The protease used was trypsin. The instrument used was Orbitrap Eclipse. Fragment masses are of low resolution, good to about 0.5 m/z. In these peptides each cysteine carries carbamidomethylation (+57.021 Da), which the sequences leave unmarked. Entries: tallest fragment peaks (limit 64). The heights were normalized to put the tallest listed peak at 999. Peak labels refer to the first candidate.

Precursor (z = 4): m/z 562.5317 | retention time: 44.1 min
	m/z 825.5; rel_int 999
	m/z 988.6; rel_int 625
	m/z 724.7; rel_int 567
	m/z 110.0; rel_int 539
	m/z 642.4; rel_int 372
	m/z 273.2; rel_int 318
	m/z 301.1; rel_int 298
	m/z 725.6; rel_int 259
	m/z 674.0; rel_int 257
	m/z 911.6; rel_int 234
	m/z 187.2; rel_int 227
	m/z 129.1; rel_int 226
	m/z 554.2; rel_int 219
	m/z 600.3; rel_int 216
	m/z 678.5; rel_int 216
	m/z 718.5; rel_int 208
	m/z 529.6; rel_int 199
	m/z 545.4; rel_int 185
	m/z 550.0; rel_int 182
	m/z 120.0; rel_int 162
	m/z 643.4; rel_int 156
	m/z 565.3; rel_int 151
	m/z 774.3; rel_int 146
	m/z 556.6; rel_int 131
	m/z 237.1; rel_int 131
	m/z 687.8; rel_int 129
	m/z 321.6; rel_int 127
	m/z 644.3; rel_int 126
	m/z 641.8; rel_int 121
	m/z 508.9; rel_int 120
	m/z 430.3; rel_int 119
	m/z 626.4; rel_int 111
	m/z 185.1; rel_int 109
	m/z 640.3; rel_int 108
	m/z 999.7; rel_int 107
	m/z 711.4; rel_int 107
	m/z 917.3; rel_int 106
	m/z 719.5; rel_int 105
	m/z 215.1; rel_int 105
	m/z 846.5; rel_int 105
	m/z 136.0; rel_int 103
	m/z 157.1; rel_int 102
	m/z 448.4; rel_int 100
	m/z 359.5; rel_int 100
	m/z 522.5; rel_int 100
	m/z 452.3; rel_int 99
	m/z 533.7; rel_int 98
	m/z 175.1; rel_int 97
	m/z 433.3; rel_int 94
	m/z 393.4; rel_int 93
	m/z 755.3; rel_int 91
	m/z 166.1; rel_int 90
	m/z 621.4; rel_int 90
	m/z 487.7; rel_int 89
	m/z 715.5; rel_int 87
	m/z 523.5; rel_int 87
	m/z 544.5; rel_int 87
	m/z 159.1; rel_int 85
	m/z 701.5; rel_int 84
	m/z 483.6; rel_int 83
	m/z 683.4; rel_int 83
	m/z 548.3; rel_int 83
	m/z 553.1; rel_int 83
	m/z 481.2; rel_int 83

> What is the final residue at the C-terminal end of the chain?
R (arginine).

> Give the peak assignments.
y1 +R (175.1) | y5 (621.4) | y6 +P (718.5) | y7 +K (846.5) | y11²⁺ (674.0) | y12²⁺ +T (724.7) | y13²⁺ +V (774.3) | y16²⁺ +ANT (917.3) | b2 +SP (185.1) | b7-H2O (683.4) | a2 or y1-H2O (157.1) | y9²⁺ or y14³⁺ (550.0) | b6 or y10²⁺ (600.3) | b13²⁺ or b7 (701.5) | immonium H (110.0) | immonium F (120.0) | y6 13C (719.5)

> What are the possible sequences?
SPTEANTVTFTHDKPVEFAR
Assignment confidence: 99%
Runners-up: nothing close

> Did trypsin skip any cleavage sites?
None were missed.

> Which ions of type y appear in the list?
y1, y5, y6, y7, y11, y12, y13 and y16.

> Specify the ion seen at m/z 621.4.
That's y5 at m/z 621.4, in other words the last 5 residues (VEFAR), charge 1+.

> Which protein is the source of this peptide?
WD domain, G-beta repeat-containing protein (TGME49_239590, A0A125YMP2), residues 291 to 310.